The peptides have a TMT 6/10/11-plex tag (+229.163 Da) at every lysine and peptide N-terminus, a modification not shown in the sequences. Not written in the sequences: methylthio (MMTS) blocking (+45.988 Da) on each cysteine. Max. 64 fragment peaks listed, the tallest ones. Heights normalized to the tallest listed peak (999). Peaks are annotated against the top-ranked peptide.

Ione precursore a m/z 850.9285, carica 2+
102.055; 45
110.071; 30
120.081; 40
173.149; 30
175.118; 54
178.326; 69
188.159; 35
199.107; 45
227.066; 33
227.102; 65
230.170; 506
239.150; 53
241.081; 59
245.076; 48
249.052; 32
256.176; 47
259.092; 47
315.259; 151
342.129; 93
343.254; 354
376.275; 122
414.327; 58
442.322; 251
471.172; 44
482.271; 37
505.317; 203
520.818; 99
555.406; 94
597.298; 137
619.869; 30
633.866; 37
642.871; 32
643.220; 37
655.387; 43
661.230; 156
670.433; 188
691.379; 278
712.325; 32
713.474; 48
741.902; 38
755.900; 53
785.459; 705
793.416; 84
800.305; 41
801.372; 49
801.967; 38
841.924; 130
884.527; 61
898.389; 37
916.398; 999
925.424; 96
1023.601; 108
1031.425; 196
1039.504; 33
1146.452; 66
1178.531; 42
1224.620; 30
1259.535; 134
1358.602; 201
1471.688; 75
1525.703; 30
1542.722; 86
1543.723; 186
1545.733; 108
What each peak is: y6+ (661.230), y8+ +VR (916.398), y9+ +D (1031.425), y10+ +D (1146.452), y11+ +I (1259.535), y12+ +V (1358.602), b1+ +L (343.254), b2+ +V (442.322), b3+ +I (555.406), b4+ +D (670.433), b5+ +D (785.459), b6+ +V (884.527), b7++ +R (520.818), b9++ +PE (633.866), b10++ +D (691.379), b11++ +E (755.900), y6-H2O+ (643.220), y7-NH3+ (800.305), y8-H2O+ (898.389), b7-NH3+ (1023.601), a1+ (315.259), a2+ (414.327), p-H2O++ (841.924), int. PE-CO (199.107), int. ED-H2O (227.066), int. PE (227.102), int. ED (245.076), int. VR (256.176), int. PED (342.129), int. PEDE (471.172), int. VRPE (482.271), imm(E) (102.055), tag ion (230.170)
Plausible peptides:
1. LVIDDVRPEDEGD | secure
Modifications: only the fixed ones | Elemental formula: C69[13C]4H118N17[15N]O28 | Precursor error: -2.5 ppm | Explained intensity: 73% | Bonds covered: 10 of 12 | Precursor neutral mass: 1699.842 Da | Order not fixed by the main ion series: P8-E9, G12-D13

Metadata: Sample organism: Mus musculus. The sample: strain: C57BL/6J; material: quadriceps muscle; extract: TiO2 phosphopeptide enrichment (acetyl-lysine flow-through); sex: female; mixed groups: young, aged, aged + Corylin, pooled reference. Protein cleavage by trypsin. For these measurements the instrument was Orbitrap Fusion Lumos.